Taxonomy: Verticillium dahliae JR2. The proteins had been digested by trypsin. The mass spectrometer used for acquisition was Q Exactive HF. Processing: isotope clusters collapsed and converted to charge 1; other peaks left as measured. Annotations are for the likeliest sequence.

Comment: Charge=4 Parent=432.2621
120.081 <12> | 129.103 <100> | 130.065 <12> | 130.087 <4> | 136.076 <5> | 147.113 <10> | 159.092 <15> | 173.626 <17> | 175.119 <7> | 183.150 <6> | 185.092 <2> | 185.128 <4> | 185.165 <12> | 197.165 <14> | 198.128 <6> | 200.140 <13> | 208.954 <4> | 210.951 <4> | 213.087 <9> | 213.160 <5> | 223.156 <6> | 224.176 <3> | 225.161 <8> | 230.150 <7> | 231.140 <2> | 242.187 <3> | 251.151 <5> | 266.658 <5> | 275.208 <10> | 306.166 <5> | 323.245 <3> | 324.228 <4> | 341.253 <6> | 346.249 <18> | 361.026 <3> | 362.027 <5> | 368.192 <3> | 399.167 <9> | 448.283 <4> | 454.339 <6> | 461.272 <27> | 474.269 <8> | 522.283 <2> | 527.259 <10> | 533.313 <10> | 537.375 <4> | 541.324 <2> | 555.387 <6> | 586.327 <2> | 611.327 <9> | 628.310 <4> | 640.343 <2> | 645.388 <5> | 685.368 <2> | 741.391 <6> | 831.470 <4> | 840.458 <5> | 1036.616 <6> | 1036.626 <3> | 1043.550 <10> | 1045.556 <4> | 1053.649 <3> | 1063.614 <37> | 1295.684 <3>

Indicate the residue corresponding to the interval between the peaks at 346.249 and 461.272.
Between the peaks lies a gap of 115.023, matching aspartate (D), for which the residue mass is 115.027.

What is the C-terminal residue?
Lysine [K].

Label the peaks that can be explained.
129.103,y1-H2O
461.272,y4
346.249,y3
173.626,y3^2+
159.092,immonium W
200.140,internal AK
185.165,internal IV-CO
1043.550,y9
527.259,internal KPDW
533.313,y14^3+
147.113,y1
275.208,y2
213.087,internal PD
399.167,internal PDW
225.161,b2-NH3
230.150,internal TK
341.253,b3
454.339,b4
555.387,b5
213.160,internal IV
266.658,y5^2+
645.388,y6
537.375,b5-H2O
185.128,internal LA
324.228,b3-NH3
130.087,y1-NH3
448.283,b8^2+
831.470,y7
323.245,b3-H2O
242.187,b2
224.176,b2-H2O
522.283,y9^2+
231.140,y4^2+
586.327,y10^2+
185.092,internal PD-CO
541.324,b9^2+

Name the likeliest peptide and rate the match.
KIVLTKPDWLADAKK
P(correct): 99%

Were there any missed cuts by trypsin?
2, on the C-terminal side of K1 and K14.